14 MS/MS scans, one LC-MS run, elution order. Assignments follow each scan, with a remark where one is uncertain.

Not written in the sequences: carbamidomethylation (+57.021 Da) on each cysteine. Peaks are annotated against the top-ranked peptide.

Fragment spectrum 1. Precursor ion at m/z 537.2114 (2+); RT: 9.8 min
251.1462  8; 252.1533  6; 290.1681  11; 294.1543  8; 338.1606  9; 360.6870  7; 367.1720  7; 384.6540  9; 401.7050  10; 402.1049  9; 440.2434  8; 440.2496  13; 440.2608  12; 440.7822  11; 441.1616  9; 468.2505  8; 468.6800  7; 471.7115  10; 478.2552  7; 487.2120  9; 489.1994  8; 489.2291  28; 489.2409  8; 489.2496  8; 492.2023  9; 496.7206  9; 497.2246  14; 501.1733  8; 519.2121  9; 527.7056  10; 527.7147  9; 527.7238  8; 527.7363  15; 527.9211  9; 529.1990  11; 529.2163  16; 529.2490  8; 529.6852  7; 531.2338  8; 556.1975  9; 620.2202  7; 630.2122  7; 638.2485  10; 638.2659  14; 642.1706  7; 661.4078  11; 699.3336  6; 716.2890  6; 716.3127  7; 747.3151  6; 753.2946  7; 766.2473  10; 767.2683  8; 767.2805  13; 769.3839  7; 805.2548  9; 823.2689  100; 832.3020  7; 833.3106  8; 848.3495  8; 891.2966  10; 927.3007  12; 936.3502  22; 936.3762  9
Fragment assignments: y5 = 766.2473, y6 +G = 823.2689, y7 +L = 936.3502, y7²⁺ = 468.6800, b2 +HL = 251.1462, b6 = 767.2805, b7 +C = 927.3007, y6-H2O = 805.2548, b5-H2O = 620.2202, int LGSY(+79.97) = 501.1733
Best hit: HLGSY(+79.97)ECK (95%)
Formula: C42H65N12O17PS
Mass error: +3.1 ppm
Backbone bonds with an ion: 5 of 7
Protein match: Splicing factor 3A subunit 2 (SF3A2, Q15428)
Position in protein: 50-57

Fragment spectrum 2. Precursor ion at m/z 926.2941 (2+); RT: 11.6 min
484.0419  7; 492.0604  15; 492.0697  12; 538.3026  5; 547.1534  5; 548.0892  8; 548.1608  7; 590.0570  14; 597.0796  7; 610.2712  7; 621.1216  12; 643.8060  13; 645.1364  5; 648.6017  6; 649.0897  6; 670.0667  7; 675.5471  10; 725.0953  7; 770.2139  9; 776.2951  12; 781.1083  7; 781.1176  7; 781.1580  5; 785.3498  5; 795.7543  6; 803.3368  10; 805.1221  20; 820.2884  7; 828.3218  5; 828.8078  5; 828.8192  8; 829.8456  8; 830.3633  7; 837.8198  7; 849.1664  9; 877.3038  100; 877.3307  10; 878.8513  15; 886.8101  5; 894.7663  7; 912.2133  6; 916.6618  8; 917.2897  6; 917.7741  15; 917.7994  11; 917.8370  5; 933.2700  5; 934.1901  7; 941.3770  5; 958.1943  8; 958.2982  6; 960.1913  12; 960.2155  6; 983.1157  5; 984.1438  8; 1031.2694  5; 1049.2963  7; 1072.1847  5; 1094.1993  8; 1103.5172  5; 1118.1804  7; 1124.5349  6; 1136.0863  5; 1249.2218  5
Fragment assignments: none made
Best hit: unknown

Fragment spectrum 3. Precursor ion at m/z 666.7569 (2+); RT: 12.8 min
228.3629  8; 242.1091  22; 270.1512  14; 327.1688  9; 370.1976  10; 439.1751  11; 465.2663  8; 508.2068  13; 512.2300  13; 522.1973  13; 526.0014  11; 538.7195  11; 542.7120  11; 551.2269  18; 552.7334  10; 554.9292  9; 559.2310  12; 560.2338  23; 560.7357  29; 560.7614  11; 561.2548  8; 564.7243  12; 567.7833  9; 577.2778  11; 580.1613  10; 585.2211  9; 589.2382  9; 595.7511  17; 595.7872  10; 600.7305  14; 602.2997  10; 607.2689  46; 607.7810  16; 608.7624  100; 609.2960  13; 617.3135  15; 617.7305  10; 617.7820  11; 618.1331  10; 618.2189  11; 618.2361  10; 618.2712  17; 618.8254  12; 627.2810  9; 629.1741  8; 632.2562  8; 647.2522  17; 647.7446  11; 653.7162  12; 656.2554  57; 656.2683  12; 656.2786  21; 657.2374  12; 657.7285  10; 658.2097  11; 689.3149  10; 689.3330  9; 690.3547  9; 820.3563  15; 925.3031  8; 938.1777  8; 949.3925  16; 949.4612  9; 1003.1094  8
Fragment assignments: y8 = 925.3031, b7 = 689.3149, b8 +M = 820.3563, b9 +E = 949.3925, b11-H3PO4²⁺ = 560.2338, b11-H3PO4²⁺ 13C = 560.7357
Best hit: VGNHGHSMETS(+79.97)P (80%)

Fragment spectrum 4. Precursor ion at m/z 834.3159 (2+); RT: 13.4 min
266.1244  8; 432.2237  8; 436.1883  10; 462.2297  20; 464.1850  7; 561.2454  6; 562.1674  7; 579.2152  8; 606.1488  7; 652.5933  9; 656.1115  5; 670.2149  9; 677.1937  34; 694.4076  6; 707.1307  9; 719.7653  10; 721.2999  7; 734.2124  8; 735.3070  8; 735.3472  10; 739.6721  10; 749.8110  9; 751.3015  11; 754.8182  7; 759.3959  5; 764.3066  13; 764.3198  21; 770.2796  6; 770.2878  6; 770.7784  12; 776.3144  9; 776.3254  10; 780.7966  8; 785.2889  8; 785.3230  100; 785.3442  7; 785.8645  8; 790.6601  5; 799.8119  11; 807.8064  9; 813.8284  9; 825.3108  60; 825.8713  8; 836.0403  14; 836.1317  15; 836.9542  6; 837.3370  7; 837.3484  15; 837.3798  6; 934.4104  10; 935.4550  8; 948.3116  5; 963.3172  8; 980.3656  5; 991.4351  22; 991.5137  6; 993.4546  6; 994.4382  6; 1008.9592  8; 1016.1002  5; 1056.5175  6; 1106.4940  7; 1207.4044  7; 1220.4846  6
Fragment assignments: y4 = 462.2297, y8 = 934.4104, y9 +G = 991.4351, y13²⁺ = 770.2796, b3 +AGH = 266.1244, b5 +S(+79.97)E = 562.1674, b6 +N(+0.98) = 677.1937, b7 +G = 734.2124, y13-H3PO4²⁺ = 721.2999, y14-H3PO4²⁺ = 749.8110, b5-H3PO4 = 464.1850, b6-H3PO4 = 579.2152, b8-H3PO4 = 735.3070, precursor-H3PO4²⁺ = 785.3230, precursor-H2O²⁺ = 825.3108
Best hit: AGHS(+79.97)EN(+0.98)GVEEDTEGR (75%)

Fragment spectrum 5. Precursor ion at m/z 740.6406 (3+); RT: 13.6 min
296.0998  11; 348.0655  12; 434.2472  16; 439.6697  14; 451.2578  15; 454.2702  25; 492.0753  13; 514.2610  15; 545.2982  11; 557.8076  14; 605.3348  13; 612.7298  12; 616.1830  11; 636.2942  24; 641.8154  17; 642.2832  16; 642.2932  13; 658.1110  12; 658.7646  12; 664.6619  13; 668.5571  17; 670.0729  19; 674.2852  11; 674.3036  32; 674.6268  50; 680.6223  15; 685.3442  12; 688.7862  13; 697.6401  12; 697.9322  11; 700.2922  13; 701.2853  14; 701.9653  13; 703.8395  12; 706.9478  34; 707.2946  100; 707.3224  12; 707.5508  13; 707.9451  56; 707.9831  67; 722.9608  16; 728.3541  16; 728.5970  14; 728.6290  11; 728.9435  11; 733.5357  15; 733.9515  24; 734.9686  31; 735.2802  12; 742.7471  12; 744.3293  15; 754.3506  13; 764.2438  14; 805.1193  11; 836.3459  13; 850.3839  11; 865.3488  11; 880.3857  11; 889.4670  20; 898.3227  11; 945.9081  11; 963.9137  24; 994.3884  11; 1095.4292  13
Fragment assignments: y9 = 994.3884, y10 +T = 1095.4292, y13²⁺ +PPS = 688.7862, y15²⁺ +KS(+79.97) = 836.3459, b2 +KS(+79.97) = 296.0998, b12²⁺ = 642.2832, b5-H3PO4 = 451.2578, b10-H3PO4²⁺ = 514.2610, precursor-H3PO4³⁺ = 707.9831, precursor-NH3³⁺ = 734.9686
Best hit: KS(+79.97)PVGKS(+79.97)PPSTGSTY(+79.97)GSSQK (30%)

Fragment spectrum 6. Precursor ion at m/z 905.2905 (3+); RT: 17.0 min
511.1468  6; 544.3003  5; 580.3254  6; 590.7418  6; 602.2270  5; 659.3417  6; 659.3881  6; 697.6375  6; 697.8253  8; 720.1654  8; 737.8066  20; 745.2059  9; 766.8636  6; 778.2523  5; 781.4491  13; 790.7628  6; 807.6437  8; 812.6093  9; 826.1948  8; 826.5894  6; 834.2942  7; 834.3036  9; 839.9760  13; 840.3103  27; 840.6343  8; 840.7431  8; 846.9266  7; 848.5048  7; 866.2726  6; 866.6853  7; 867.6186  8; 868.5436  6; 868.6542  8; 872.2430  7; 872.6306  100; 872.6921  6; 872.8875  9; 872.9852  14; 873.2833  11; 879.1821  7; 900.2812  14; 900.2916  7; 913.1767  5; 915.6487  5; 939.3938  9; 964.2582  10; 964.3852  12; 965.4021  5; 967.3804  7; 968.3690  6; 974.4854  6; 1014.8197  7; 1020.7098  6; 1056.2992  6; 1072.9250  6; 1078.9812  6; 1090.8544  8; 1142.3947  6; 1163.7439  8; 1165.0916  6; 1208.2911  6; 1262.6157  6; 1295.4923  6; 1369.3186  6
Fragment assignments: y7 = 939.3938, b5 = 720.1654, b7 +ED = 964.2582, b8²⁺ +G = 511.1468, y11-H3PO4 = 1295.4923, b7-H3PO4 = 866.2726, precursor-H3PO4³⁺ = 872.6306
Best hit: NS(+79.97)DRS(+79.97)EDGYHS(+79.97)DGDYGEHDYR (20%) or NS(+79.97)DRS(+79.97)EDGY(+79.97)HSDGDYGEHDYR (20%) or NSDRS(+79.97)EDGY(+79.97)HS(+79.97)DGDYGEHDYR (5%) or NS(+79.97)DRSEDGY(+79.97)HS(+79.97)DGDYGEHDYR (5%)
The site of the modification is ambiguous.

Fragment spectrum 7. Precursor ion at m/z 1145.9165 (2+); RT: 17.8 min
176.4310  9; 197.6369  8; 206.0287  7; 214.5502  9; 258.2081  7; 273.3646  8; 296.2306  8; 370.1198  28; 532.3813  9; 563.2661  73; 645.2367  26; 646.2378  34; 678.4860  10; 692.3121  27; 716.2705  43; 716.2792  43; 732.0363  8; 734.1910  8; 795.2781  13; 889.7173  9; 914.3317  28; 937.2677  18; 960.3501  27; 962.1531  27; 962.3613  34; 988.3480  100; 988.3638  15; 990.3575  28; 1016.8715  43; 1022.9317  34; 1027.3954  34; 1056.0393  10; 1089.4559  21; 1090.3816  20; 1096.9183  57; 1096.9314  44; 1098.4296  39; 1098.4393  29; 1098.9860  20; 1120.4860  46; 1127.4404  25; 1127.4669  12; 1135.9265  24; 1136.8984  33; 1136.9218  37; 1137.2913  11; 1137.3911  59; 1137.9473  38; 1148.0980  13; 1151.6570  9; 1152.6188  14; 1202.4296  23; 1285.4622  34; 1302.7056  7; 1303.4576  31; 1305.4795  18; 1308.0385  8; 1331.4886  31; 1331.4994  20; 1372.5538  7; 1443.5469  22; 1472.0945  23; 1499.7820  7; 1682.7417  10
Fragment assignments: y5 = 563.2661, y6 +E = 692.3121, y8 +S(+79.97)E = 988.3480, y10 +DV = 1202.4296, y11 +E = 1331.4886, y17²⁺ = 1016.8715, b5 = 645.2367, b6 +A = 716.2705, b8 +DE = 960.3501, b3-H2O = 370.1198, b11-H2O = 1285.4622, precursor-H3PO4²⁺ = 1096.9314, precursor-H2O²⁺ = 1136.9218, precursor-NH3²⁺ = 1137.3911
Best hit: EEEQEADEEDVS(+79.97)EEEAESK (55%)

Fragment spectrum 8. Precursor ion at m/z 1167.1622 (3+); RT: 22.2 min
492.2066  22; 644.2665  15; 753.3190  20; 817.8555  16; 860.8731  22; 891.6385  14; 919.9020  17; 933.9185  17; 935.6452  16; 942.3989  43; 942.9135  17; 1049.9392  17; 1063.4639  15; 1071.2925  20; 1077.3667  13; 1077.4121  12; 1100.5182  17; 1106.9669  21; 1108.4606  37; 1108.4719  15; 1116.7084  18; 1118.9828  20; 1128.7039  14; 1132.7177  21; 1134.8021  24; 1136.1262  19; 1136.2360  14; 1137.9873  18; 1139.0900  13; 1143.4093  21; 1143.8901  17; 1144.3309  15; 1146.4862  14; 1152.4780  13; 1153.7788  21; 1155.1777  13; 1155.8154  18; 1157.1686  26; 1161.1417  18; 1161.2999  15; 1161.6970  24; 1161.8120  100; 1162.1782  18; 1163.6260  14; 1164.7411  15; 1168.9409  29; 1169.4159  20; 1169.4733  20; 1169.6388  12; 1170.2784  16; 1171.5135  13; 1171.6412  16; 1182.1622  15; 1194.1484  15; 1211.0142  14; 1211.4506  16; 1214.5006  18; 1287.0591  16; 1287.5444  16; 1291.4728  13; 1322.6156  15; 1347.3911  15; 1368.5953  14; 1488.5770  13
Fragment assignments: y11 = 1287.5444, y11²⁺ = 644.2665, y22²⁺ = 1287.0591, y30³⁺ = 1134.8021, b5 = 492.2066, b14²⁺ = 753.3190, b16²⁺ +QS = 860.8731, b17²⁺ +Y = 942.3989, b19²⁺ +NQ = 1063.4639, b20²⁺ +S = 1106.9669, b21-H2O²⁺ = 1146.4862, precursor-H2O³⁺ = 1161.1417
Best hit: PSYGSGYQSHQGQQQSYNQSPYSNY(+79.97)GPPQGK (20%) or PSYGSGYQSHQGQQQSYNQSPY(+79.97)SNYGPPQGK (20%)
The site of the modification is ambiguous.

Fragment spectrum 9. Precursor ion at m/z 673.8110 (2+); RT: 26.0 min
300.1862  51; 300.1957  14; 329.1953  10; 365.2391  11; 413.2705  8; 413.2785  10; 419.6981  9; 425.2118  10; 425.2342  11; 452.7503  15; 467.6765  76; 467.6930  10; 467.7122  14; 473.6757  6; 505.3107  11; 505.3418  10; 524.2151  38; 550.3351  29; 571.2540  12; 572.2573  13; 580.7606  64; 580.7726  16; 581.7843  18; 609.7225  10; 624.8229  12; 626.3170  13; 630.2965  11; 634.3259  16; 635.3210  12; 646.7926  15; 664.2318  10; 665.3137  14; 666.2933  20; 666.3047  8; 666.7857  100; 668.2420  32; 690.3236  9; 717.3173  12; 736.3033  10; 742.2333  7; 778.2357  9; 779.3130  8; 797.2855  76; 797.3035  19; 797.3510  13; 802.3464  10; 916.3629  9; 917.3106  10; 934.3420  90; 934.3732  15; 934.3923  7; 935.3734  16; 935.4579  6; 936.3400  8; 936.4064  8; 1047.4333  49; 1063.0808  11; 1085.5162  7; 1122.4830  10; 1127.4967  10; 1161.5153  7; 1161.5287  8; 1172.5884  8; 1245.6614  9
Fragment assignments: y3 +YSR = 425.2118, y4 +Y(+79.97) = 668.2420, y5 +E = 797.2855, y6 +H = 934.3420, y6²⁺ = 467.6765, y7 +I = 1047.4333, y7²⁺ = 524.2151, y8²⁺ +L = 580.7606, y9²⁺ +V = 630.2965, b3 +SVL = 300.1957, b4 +I = 413.2785, b5 +H = 550.3351, y6-NH3 = 917.3106, y8-NH3²⁺ = 572.2573, precursor-H3PO4²⁺ = 624.8229
Best hit: SVLIHEY(+79.97)YSR (90%) or SVLIHEYY(+79.97)SR (10%)
The site of the modification is ambiguous.
Formula: C58H88N15O20P
Mass error: +0.5 ppm
Backbone bonds with an ion: 7 of 9
Protein match: Eukaryotic translation initiation factor 3 subunit F (EIF3F, O00303)
Position in protein: 183-192

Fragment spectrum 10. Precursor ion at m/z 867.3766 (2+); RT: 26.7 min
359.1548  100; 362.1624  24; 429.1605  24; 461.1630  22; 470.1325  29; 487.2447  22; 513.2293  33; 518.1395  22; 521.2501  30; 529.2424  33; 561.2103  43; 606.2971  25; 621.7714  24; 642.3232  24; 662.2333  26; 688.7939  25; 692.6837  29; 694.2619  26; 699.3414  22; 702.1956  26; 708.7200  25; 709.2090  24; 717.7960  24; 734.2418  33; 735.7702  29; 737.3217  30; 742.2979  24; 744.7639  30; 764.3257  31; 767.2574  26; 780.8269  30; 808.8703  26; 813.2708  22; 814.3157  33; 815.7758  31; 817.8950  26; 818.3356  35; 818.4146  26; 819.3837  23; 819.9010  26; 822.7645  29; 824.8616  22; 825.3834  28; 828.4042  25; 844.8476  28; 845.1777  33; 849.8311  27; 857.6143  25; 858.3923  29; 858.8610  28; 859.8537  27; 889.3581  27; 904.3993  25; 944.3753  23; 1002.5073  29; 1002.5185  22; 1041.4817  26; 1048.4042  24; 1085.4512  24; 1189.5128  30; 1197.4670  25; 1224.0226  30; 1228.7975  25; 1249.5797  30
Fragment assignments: none made
Best hit: none found

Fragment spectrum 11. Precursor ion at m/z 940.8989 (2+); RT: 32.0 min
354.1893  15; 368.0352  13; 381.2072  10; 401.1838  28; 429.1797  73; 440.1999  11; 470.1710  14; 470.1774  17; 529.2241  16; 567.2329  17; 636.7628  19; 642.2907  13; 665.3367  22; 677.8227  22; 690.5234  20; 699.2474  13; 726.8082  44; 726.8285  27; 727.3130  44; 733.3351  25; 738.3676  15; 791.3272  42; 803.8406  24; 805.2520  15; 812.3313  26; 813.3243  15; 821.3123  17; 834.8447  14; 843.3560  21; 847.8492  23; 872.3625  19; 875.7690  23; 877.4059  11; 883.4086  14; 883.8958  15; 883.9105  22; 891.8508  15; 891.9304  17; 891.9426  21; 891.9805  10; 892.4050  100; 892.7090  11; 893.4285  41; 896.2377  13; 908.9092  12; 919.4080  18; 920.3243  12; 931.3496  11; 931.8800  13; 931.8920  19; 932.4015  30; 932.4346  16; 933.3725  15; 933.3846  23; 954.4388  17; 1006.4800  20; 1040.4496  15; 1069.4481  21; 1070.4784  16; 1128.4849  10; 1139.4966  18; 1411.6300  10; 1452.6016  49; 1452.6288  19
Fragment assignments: y4 = 470.1774, y7 +GGD = 699.2474, y8 +L = 812.3313, y10 +LD = 1040.4496, y15 = 1452.6016, y15²⁺ = 726.8082, y16²⁺ +E = 791.3272, b4 = 429.1797, b10 = 954.4388, b11 +D = 1069.4481, b15 = 1411.6300, y15-H3PO4²⁺ = 677.8227, y17-H2O²⁺ = 847.8492, a4 = 401.1838, precursor-H2O²⁺ = 931.8920, y15²⁺ 13C = 727.3130, precursor-H2O²⁺ 13C = 932.4015
Best hit: PAMEPGNGSLDLGGDS(+79.97)AGR (80%)

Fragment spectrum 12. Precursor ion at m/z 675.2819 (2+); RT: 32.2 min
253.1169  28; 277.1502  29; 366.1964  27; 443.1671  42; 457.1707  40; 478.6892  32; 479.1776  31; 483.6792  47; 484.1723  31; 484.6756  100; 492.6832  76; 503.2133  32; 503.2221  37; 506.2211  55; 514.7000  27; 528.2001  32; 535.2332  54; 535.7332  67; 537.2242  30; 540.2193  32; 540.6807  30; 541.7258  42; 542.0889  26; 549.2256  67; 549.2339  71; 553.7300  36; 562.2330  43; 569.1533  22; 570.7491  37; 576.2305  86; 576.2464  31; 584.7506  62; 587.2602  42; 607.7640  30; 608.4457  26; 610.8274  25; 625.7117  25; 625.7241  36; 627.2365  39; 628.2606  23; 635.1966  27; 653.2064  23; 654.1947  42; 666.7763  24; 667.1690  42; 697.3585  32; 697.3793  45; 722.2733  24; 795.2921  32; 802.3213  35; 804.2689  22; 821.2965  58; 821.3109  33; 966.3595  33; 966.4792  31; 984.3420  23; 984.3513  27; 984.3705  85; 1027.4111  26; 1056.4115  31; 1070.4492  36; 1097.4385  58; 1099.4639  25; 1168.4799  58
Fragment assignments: y2 +AY = 253.1169, y3 +L = 366.1964, y6 +PAY = 697.3585, b5 = 653.2064, b7 +PA = 821.2965, b8 +Y = 984.3705, b8²⁺ = 492.6832, b9 +L = 1097.4385, b9²⁺ = 549.2256, b10 +A = 1168.4799, b10²⁺ = 584.7506, b5-H2O = 635.1966, b7-NH3 = 804.2689, b8-H2O = 966.3595, b8-H2O²⁺ = 483.6792, b8-NH3²⁺ = 484.1723, b9-H2O²⁺ = 540.2193, b10-NH3²⁺ = 576.2305, precursor-NH3²⁺ = 666.7763
Best hit: AY(+79.97)HNSPAYLAY (98%)
Formula: C60H81N14O20P
Mass error: +0.2 ppm
Backbone bonds with an ion: 5 of 10
Protein match: SWI/SNF-related matrix-associated actin-dependent regulator of chromatin subfamily E member 1 (SMARCE1, Q969G3)
Position in protein: 132-142

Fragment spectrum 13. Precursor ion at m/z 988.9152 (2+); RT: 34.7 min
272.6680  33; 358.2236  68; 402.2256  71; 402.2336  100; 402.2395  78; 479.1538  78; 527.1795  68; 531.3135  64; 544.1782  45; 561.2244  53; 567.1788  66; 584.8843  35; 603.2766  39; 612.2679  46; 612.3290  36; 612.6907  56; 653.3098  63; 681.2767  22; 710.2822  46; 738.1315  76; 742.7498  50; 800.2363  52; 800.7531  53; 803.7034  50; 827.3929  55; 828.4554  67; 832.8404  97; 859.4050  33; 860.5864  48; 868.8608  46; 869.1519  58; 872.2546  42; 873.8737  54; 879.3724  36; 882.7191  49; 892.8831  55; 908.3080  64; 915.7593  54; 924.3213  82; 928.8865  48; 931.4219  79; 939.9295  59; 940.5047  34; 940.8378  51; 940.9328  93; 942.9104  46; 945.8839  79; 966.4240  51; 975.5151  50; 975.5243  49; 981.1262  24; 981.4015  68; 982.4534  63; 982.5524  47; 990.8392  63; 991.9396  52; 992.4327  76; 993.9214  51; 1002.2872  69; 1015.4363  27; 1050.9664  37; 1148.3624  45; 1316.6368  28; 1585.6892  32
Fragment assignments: y4 = 402.2336, y8 = 828.4554, y9 +F = 975.5151, y12 +PDE = 1316.6368, b8 = 872.2546, b10 +EF = 1148.3624, y6-H2O = 612.3290
Best hit: S(+79.97)CGSSTPDEFPTDIPGTK picked at isotope +1 (25%) or SCGS(+79.97)STPDEFPTDIPGTK picked at isotope +1 (15%) or SCGSS(+79.97)TPDEFPTDIPGTK picked at isotope +1 (15%) or SCGSST(+79.97)PDEFPTDIPGTK picked at isotope +1 (10%)
The site of the modification is ambiguous.

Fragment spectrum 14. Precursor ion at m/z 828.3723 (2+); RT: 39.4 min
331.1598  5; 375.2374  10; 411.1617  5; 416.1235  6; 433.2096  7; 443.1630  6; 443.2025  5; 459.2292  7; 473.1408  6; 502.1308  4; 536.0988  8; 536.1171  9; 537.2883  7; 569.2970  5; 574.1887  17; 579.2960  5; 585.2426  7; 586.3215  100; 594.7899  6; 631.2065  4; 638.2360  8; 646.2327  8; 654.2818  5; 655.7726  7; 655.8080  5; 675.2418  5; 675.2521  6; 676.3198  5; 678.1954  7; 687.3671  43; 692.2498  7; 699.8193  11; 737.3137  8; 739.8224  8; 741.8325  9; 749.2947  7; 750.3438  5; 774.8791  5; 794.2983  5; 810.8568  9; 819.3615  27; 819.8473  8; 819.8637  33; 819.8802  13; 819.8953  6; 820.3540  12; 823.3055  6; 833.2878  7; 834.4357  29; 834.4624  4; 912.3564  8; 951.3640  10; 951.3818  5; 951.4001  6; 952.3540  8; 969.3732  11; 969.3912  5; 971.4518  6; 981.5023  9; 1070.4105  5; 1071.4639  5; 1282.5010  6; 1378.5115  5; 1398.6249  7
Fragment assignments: y5 = 586.3215, y6 +T = 687.3671, y7 +F = 834.4357, y8 +F = 981.5023, b4 = 331.1598, b5 +Y(+79.97) = 574.1887, b6 +T = 675.2418, b8 +FF = 969.3732, b9 +T = 1070.4105, y5-NH3 = 569.2970, y10-H2O²⁺ = 654.2818, b8-H2O = 951.3640, precursor-H2O²⁺ = 819.3615, precursor-NH3²⁺ = 819.8637, int TAY(+79.97) = 416.1235, int GTAY(+79.97) = 473.1408
Best hit: TGTAY(+79.97)TFFTPNN(+0.98)IK (20%) or TGTAY(+79.97)TFFTPN(+0.98)NIK (15%)

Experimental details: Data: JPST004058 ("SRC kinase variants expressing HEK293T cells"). The sample comes from Homo sapiens. Conditions of this sample: strain: HEK293T; material: cell lysate; extract: TiO2 phosphopeptide enrichment. Enzyme: trypsin.